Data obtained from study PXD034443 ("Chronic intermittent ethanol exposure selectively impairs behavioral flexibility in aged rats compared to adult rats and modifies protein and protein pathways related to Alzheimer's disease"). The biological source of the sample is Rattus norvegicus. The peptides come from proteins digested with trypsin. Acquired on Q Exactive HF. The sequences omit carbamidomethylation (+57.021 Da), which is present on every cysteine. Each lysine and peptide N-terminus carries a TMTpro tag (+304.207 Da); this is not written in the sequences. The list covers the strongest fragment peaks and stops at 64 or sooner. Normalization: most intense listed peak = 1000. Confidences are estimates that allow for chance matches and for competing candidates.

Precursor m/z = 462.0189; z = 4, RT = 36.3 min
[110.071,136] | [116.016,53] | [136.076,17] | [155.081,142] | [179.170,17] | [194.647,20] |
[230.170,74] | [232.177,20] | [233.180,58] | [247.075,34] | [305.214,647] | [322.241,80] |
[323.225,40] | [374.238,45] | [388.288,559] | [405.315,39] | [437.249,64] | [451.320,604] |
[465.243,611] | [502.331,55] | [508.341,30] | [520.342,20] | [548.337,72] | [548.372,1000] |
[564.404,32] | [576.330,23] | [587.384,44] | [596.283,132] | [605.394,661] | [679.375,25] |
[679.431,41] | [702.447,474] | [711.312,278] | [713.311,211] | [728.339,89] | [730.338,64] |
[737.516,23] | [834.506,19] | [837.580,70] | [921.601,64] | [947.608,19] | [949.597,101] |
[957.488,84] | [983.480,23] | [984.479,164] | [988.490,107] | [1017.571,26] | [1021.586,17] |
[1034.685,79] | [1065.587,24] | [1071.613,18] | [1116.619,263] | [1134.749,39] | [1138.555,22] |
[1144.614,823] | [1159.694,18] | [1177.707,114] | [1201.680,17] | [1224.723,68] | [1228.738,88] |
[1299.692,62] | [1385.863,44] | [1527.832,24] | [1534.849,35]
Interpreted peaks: int. PG 155.081; int. MD 247.075; tag ion 305.214; a1 437.249; y1 451.320; b1 465.243; int. DK-CO 520.342; int. DK 548.337; y2 548.372; y3-H2O 587.384; b2 596.283; y3 605.394; int. MDK 679.375; y4 702.447; b3 711.312; y5 1134.749
Peptide call: CMDKPGPK (prob. 99%)
PTMs: only the fixed ones
Molecular formula: C62[13C]21H140N14[15N]6O21S2
Error: -0.3 ppm
Backbone bonds with an ion: 7 of 7
Residues whose order the peaks leave open: none